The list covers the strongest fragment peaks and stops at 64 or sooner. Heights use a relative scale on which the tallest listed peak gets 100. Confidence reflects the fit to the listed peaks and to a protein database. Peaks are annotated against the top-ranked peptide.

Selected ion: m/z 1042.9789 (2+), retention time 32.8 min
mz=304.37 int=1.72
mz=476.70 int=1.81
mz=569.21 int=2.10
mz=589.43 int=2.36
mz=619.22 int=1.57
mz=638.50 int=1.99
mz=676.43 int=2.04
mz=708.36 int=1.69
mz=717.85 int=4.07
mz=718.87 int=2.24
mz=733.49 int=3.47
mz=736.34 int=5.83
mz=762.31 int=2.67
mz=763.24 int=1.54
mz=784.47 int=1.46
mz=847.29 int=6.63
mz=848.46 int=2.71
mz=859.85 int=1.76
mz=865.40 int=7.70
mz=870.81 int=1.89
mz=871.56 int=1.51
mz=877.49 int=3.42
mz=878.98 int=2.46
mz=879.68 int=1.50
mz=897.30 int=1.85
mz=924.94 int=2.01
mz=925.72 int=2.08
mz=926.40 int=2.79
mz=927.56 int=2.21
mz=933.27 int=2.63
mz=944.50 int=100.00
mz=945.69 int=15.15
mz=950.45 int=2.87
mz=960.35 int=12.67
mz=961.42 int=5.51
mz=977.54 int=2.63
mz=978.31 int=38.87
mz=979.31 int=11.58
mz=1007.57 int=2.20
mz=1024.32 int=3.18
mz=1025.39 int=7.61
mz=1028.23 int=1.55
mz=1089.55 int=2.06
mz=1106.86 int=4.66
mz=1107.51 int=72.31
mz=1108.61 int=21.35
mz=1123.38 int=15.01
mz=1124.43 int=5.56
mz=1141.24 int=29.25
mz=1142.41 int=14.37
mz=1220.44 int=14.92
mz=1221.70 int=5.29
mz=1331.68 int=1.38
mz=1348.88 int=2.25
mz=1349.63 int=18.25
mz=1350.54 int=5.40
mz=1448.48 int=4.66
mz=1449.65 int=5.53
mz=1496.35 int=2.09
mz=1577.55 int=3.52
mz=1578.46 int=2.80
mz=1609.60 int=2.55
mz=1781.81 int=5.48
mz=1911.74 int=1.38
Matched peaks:
589.43 → y5
676.43 → y6 +S
733.49 → y7 +G
944.50 → y9 +PN
1107.51 → y10 +Y
1349.63 → y12 +EI
1577.55 → y14 +EV
736.34 → b7
865.40 → b8 +E
978.31 → b9 +I
1141.24 → b10 +Y
1609.60 → b15
1781.81 → b17 +GD
926.40 → y9-H2O
1089.55 → y10-H2O
1331.68 → y12-H2O
619.22 → b6-H2O
960.35 → b9-H2O
1123.38 → b10-H2O
950.45 → a9
1220.44 → y11 or b11-H2O
945.69 → y9 iso1
961.42 → b9-H2O iso1
979.31 → b9 iso1
1108.61 → y10 iso1
1124.43 → b10-H2O iso1
1142.41 → b10 iso1
1350.54 → y12 iso1
1578.46 → y14 iso1
Matches:
* TDGAYEVEIYPNGSLGDER - 0.99
Elemental formula: C89H133N23O35; Calculated mass: 2083.9334 Da; Precursor error: +4.7 ppm; Intensity explained: 81%; Bond coverage: 10 of 18; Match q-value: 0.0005; Protein: 2,3-diketo-L-gulonate-binding periplasmic protein YiaO (yiaO_2, A0A136WDZ7); Organism: Anaerotignum neopropionicum; Observed mass: 2083.943 Da

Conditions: The study's record names Acetobacterium wieringae and Anaerotignum neopropionicum DSM 3847. Proteins were proteolysed with trypsin. Instrument: LTQ Orbitrap, CID. Expect fragment mass errors of up to 0.5 m/z.